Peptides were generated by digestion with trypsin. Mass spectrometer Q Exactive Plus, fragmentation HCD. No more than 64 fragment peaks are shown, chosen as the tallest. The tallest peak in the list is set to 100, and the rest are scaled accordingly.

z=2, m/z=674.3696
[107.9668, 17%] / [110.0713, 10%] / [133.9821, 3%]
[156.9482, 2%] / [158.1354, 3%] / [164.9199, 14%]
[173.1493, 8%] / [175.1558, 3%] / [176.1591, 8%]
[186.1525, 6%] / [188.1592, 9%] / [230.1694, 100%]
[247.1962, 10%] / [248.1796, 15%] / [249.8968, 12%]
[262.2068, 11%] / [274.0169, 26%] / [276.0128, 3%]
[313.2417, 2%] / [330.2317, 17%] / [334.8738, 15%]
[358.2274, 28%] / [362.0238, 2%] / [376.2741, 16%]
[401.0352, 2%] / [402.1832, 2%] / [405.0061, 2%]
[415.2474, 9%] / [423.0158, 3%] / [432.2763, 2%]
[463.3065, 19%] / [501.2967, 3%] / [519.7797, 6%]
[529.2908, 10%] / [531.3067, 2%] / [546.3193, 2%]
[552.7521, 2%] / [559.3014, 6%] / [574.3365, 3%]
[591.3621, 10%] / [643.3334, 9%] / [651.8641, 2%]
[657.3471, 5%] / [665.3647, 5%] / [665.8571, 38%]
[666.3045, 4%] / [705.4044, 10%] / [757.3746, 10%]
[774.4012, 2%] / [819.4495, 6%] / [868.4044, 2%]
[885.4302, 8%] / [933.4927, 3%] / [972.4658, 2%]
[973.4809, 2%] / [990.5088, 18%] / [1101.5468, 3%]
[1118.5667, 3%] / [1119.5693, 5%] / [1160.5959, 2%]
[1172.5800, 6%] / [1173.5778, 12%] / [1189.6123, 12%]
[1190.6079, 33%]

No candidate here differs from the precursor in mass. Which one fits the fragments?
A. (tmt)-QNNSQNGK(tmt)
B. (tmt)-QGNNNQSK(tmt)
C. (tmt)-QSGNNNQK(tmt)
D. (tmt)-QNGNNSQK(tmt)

Candidate B, (tmt)-QGNNNQSK(tmt). Matched b and y fragment ions: 4 for A, 14 for B, 4 for C and 10 for D.

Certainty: 99%
Ion assignments: 230.1694: intact tag; 330.2317: a1; 358.2274: b1; 376.2741: y1; 415.2474: b2; 463.3065: y2; 501.2967: a3; 529.2908: b3; 574.3365: y3-NH3; 591.3621: y3; 643.3334: b4; 665.3647: precursor-H2O 2+; 665.8571: precursor-NH3 2+; 705.4044: y4; 757.3746: b5; 819.4495: y5; 868.4044: b6-NH3; 885.4302: b6; 933.4927: y6; 972.4658: b7; 973.4809: y7-NH3; 990.5088: y7